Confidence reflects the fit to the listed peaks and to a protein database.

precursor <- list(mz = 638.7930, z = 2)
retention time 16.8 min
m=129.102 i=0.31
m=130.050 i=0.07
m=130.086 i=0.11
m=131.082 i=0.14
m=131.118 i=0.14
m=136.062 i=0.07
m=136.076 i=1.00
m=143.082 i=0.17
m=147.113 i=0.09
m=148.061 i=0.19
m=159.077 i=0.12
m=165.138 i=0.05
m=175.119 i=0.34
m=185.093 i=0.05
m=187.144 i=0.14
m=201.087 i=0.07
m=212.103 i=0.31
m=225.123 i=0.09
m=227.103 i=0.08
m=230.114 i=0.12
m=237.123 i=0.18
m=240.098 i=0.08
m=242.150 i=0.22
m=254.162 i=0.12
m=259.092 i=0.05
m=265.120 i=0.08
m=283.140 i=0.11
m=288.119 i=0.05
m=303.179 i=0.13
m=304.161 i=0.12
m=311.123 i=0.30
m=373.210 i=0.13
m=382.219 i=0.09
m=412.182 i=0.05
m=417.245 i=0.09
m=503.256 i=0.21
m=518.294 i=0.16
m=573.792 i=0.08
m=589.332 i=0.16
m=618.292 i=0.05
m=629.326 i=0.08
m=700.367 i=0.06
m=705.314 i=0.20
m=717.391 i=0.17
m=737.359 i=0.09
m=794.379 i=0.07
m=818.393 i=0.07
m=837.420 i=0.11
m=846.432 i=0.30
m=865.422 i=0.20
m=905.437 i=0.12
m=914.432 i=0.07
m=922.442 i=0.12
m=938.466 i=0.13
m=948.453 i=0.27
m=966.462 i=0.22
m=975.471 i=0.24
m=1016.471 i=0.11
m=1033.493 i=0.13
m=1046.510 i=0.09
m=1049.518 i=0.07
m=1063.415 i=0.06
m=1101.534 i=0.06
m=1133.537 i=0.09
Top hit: RPQPEEGATYE
Posterior probability: 0.99
Calculated mass: 1275.5731 Da
Intensity explained: 36%
Precursor neutral mass: 1275.571 Da
Cleavage: one end was not made by the enzyme
Order taken from the database: R1-P2, P4-E6
Annotated peaks:
y1: 148.061
y2: 311.123
b2: 254.162
b3: 382.219
b6: 737.359
b7: 794.379
b8: 865.422
b9: 966.462
y1-H2O: 130.050
b9-H2O: 948.453
a8: 837.420
a9: 938.466
internal GAT-H2O: 212.103
internal GAT: 230.114
Y immonium: 136.076

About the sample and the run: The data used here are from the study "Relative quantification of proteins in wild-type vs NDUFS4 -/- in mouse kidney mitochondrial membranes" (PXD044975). Organism of origin: Mus musculus. Experimental condition: material: kidney mitochondrial membranes; genotype: Ndufs4 knockout (-/-); health: Leigh syndrome model; time: age 4-5 weeks. Proteolytic enzyme: trypsin. Note that the data were acquired on Q Exactive HF with HCD fragmentation.